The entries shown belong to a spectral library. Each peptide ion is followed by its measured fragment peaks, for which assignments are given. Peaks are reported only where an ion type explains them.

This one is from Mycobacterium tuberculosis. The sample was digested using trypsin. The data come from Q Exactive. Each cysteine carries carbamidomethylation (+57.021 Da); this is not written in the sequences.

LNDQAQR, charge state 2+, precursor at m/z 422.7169
158.092	18	y1-17
175.118	100	y1
617.305	14	y5
731.333	19	y6
Match confidence: 95%

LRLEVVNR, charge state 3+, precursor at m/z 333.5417
158.092	18	y1-17
175.120	100	y1
253.166	33	b2-17
270.192	15	b2
272.139	15	y2-17
289.164	27	y2
383.275	13	b3
388.229	28	y3
484.326	21	a4
512.317	26	b4
Match confidence: 99%

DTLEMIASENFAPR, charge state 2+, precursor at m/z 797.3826
120.080	48	immonium F
175.119	81	y1
189.085	10	a2
199.072	13	b2-18
217.083	32	b2
255.146	23	y2-17
272.173	51	y2
312.154	41	b3-18
330.167	22	b3
343.210	24	y3
459.214	41	b4
590.252	16	b5
820.404	47	y7
891.438	100	y8
1004.525	55	y9
1264.602	21	y11
Match confidence: 99%

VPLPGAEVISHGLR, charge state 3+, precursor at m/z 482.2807
102.056	15	immonium E
110.072	32	immonium H
112.087	11	immonium R-17
158.094	12	y1-17
169.133	38	a2
175.118	100	y1
197.129	59	b2
226.118	43	int. PGA
345.225	25	y3
569.321	55	y5
682.401	52	y6
781.458	27	y7
910.505	16	y8
1038.581	27	y10
Match confidence: 99%

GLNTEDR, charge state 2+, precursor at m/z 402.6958
143.118	100	a2
158.092	31	y1-17
171.113	28	b2
175.118	77	y1
290.144	18	y2
520.226	14	y4
634.277	41	y5
Match confidence: 95%